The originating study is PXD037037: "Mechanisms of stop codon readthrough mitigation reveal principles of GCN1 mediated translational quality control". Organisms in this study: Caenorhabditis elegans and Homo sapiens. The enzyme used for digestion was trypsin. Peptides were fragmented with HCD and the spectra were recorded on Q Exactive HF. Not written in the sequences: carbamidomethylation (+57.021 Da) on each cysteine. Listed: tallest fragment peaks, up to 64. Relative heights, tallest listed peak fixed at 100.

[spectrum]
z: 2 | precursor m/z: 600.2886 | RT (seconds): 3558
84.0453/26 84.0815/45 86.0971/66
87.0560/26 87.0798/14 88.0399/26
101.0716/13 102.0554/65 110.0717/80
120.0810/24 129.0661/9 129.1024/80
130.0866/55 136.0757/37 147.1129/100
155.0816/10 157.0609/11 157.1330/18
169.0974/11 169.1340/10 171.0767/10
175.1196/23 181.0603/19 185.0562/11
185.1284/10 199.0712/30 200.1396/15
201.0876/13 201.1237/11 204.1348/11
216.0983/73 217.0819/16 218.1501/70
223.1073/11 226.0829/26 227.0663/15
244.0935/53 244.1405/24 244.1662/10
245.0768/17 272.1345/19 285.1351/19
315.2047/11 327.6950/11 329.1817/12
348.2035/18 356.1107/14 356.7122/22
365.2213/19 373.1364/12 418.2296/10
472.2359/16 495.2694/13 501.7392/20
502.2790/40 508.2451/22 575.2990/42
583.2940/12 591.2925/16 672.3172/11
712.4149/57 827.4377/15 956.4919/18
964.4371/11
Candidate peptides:
#1 NEEDPIHFAK | 0.99
PTMs: none | Theoretical neutral mass: 1198.5619 Da | Precursor error: +0.7 ppm | Intensity explained: 69% | Bonds covered: 7 of 9 | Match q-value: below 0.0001 | From protein: 3'-5' exonuclease crn-4 (crn-4, Q10905) | Location: 284-293 | Observed mass: 1198.563 Da | Order not shown by the fragments: N1-E2, P5-I6
Peak identities: y1 = 147.1129, y1-H2O = 129.1024, immonium H = 110.0717, a2 = 216.0983, y2 = 218.1501, immonium L/I = 86.0971, immonium E = 102.0554, y6 = 712.4149, y1-NH3 = 130.0866, b2 = 244.0935, immonium K-NH3 = 84.0815, y4 = 502.2790, a1 = 87.0560, immonium D = 88.0399, immonium E-H2O = 84.0453, b2-H2O = 226.0829, immonium F = 120.0810, y6^2 = 356.7122, y3 = 365.2213, int. HF = 285.1351, y8 = 956.4919, int. PIH = 348.2035, int. ED = 245.0768, int. ED-CO = 217.0819, y2-H2O = 200.1396, y7 = 827.4377, b2-NH3 = 227.0663, b3-NH3 = 356.1107, int. PIHF = 495.2694, b3 = 373.1364, y2-NH3 = 201.1237